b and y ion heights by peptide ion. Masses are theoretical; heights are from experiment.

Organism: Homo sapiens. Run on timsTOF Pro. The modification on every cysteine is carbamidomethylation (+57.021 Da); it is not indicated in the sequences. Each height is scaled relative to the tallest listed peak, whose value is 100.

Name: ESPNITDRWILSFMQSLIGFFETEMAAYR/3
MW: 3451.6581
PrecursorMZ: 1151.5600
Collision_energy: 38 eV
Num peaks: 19
409.2194 84 y_3
480.2565 60 y_4
541.2617 100 b_5
611.2970 23 y_5
841.3873 34 y_7
845.9165 59 b_14²⁺
953.4618 40 b_16²⁺
970.4299 58 y_8
1066.5459 62 b_18²⁺
1095.0566 44 b_19²⁺
1117.4983 28 y_9
1168.5908 29 b_20²⁺
1212.6007 6 b_10
1242.1250 53 b_21²⁺
1264.5667 17 y_10
1321.5881 38 y_11
1348.6719 52 y_22²⁺
1434.6722 69 y_12
1559.7853 32 b_13

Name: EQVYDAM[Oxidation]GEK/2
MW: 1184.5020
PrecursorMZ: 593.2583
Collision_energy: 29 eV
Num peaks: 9
258.1085 43 b_2
333.1768 47 y_3
357.1768 31 b_3
480.2122 28 y_4
520.2402 23 b_4
551.2494 76 y_5
666.2763 55 y_6
829.3397 100 y_7
928.4081 53 y_8

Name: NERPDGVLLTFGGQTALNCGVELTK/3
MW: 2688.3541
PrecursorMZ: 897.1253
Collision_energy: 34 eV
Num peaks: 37
248.1605 51 y_2
361.2445 32 y_3
441.2274 74 b_8²⁺
490.2871 49 y_4
517.2710 36 y_9²⁺
548.2933 48 b_10²⁺
552.7896 45 y_10²⁺
589.3555 50 y_5
603.3134 48 y_11²⁺
612.2736 13 b_5
621.8275 87 b_11²⁺
646.3770 49 y_6
650.3383 47 b_12²⁺
667.3427 44 y_12²⁺
695.8534 55 y_13²⁺
742.8782 49 b_14²⁺
768.3635 26 b_7
793.4021 49 b_15²⁺
797.8983 45 y_15²⁺
806.4077 27 y_7
828.9207 75 b_16²⁺
848.4222 61 y_16²⁺
881.4476 34 b_8
885.4626 45 b_17²⁺
904.9642 29 y_17²⁺
920.4506 36 y_8
942.4841 100 b_18²⁺
994.5316 20 b_9
1022.4995 57 b_19²⁺
1033.5347 28 y_9
1095.5793 44 b_10
1100.5444 6 b_21²⁺
1104.5718 18 y_10
1242.6477 35 b_11
1272.1316 44 b_24²⁺
1299.6692 19 b_12
1484.7493 36 b_14